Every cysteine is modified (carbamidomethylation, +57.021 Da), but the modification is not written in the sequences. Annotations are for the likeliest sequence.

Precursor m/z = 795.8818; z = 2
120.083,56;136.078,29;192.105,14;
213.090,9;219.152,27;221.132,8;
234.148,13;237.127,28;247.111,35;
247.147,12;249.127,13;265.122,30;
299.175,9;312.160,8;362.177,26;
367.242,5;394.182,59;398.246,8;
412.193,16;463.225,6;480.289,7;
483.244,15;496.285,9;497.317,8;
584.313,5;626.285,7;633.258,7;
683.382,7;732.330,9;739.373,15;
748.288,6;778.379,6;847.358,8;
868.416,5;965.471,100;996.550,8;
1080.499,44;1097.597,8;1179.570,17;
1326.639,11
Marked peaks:
y(2) +SK 234.15
y(4) +YV 496.29
y(7) +GGE 739.37
y(8) +E 868.42
y(9) +P 965.47
y(9)^2+ 483.24
y(10) +D 1080.50
y(11) +V 1179.57
y(12) +F 1326.64
b(2) +YT 265.12
b(3) +F 412.19
b(5) +VD 626.29
b(2)-18 247.11
b(3)-18 394.18
a(2) 237.13
DP internal 213.09
FV-28 internal 219.15
TF-28 internal 221.13
FV internal 247.15
TF internal 249.13
VDP internal 312.16
FVD internal 362.18
TFVD internal 463.23
PEGGEY internal 633.26
imm(F) 120.08
imm(Y) 136.08
Candidate: YTFVDPEGGEYVSK
Probability correct: 99%
Modifications: none; Precursor mass error: +15.1 ppm; Share of listed intensity explained: 85%; Source protein: Cell division protein FtsA (ftsA, A0AAW8RCV2); Residues: 226-239; Protein's organism: Carnobacterium divergens; Neutral mass: 1589.749 Da; Residues the ladder does not order: Y1-T2, G8-E10, Y11-V12, S13-K14

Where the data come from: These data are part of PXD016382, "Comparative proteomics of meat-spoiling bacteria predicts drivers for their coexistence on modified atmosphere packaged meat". Recorded for this sample: material: bacterial cells; medium: meat simulation medium; time: exponential growth phase. Peptides were produced with trypsin as the protease. Peptides were fragmented with HCD and the spectra were recorded on Q Exactive HF-X.